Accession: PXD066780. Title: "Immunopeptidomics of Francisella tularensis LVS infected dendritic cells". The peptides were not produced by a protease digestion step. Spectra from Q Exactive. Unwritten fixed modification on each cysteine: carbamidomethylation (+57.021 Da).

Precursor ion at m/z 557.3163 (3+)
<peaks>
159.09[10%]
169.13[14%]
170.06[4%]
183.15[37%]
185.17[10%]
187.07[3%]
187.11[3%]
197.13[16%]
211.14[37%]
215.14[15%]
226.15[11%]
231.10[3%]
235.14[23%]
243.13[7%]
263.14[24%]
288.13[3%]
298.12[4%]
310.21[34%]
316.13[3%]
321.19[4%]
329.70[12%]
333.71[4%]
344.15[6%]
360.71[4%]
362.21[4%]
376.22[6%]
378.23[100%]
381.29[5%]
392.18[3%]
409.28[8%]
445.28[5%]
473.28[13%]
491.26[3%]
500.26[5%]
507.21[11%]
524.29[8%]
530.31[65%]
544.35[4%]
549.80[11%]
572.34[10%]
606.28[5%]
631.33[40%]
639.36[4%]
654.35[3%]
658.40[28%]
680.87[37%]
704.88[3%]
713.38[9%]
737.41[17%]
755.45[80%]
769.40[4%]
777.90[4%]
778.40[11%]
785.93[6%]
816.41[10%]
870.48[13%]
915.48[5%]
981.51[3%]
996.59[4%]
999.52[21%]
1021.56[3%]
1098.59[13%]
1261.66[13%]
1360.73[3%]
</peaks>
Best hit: VPLVYVEDPKGNRIA
Chance of being right: 99%
Also possible: none
Formula: C76H124N20O22
Matched intensity: 85%
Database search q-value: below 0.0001
Source protein: Alpha-2-macroglobulin (A2M, Q7SIH1)
Protein positions: 162-176
Taxon: Bos taurus
Precursor neutral mass: 1668.927 Da
Order not shown by the fragments: G11-A15
Ion assignments:
169.13: a2
183.15: internal PL-CO
197.13: b2
211.14: internal PL
226.15: internal PK
235.14: internal VY-CO
263.14: internal VY
310.21: b3
321.19: y6-NH3^2+
329.70: y6^2+
344.15: internal VED
362.21: internal VYV
376.22: internal LVY
378.23: y7^2+
381.29: a4
392.18: internal YVE
409.28: b4
473.28: internal PLVY
491.26: y9-H2O^2+
500.26: y9^2+
507.21: internal YVED
524.29: y14^3+
530.31: y5
544.35: a5
549.80: y10^2+
572.34: b5
631.33: y11^2+
658.40: y6
680.87: y12^2+
737.41: y13^2+
755.45: y7
785.93: y14^2+
870.48: y8
915.48: b8
981.51: y9-H2O
999.52: y9
1098.59: y10
1261.66: y11
1360.73: y12